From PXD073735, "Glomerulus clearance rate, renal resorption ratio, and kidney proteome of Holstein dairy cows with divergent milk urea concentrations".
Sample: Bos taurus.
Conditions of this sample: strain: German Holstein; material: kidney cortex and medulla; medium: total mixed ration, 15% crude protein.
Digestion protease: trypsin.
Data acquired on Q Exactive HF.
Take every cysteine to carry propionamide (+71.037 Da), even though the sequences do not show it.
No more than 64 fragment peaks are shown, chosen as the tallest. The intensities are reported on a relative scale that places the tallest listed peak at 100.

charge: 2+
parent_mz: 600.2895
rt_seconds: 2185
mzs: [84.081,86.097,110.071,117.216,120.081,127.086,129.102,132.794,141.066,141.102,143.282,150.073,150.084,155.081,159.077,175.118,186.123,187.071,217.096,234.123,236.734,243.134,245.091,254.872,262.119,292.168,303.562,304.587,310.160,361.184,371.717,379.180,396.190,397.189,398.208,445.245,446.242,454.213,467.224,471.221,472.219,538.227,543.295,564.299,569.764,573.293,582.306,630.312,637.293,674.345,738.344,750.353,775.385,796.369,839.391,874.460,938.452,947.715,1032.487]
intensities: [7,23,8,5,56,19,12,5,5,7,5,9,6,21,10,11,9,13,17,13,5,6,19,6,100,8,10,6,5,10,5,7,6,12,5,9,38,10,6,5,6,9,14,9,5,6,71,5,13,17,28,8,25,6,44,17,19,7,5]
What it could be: {"FNVTTVDM[+15.9949]TR": 0.99}
PTMs: oxidation on M8 | Molecular formula: C50H82N14O18S | Theoretical neutral mass: 1198.5652 Da | Precursor error: -0.6 ppm | Intensity explained: 42% | Bonds covered: 6 of 9 | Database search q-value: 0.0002 | From protein: Chloride intracellular channel protein 2 (CLIC2, A2VE46) | Location: 47-56 | Precursor neutral mass: 1198.564 Da
Assignments: 120.081 (F immonium); 175.118 (y(1)); 234.123 (a(2)); 245.091 (b(2)-NH3); 262.119 (b(2)); 361.184 (b(3)); 538.227 (y(4)); 573.293 (y(5)-CH4SO); 637.293 (y(5)); 674.345 (y(6)-CH4SO); 738.344 (y(6)); 839.391 (y(7)); 874.460 (y(8)-CH4SO); 938.452 (y(8))